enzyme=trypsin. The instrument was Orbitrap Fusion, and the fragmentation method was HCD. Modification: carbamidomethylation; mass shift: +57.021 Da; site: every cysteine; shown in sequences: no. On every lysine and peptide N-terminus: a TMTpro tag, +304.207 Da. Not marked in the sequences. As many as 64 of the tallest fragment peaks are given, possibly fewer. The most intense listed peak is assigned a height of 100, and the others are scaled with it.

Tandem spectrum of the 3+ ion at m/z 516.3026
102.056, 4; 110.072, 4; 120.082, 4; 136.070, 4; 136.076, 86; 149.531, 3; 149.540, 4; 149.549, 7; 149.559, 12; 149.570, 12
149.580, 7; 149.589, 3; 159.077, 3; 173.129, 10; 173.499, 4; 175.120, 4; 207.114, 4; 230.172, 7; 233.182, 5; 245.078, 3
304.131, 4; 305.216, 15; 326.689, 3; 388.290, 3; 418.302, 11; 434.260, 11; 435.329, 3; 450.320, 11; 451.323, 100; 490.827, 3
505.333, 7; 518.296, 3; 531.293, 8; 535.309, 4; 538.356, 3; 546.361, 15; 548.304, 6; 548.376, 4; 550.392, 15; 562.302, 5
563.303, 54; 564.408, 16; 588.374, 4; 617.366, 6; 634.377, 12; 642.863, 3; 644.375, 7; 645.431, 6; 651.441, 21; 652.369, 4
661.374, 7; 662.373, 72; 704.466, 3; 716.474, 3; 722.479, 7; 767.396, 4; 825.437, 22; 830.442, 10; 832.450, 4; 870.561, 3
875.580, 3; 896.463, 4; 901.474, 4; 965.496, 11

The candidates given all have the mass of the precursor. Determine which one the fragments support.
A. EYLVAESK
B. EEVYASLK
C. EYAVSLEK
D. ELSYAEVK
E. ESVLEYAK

Option: B; peptide: EEVYASLK. b and y ions matched to peaks: 3 for A, 8 for B, 2 for C, 4 for D and 2 for E.

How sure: firm, 99%
Ion assignments: 451.323 is y(1) | 136.076 is immonium Y | 662.373 is b(3) | 563.303 is b(2) | 825.437 is b(4) | 651.441 is y(3) | 564.408 is y(2) | 305.216 is intact tag | 634.377 is a(3) | 434.260 is b(1) | 965.496 is b(6)-H2O | 722.479 is y(4) | 102.056 is immonium E | 535.309 is a(2) | 704.466 is y(4)-H2O | 159.077 is internal AS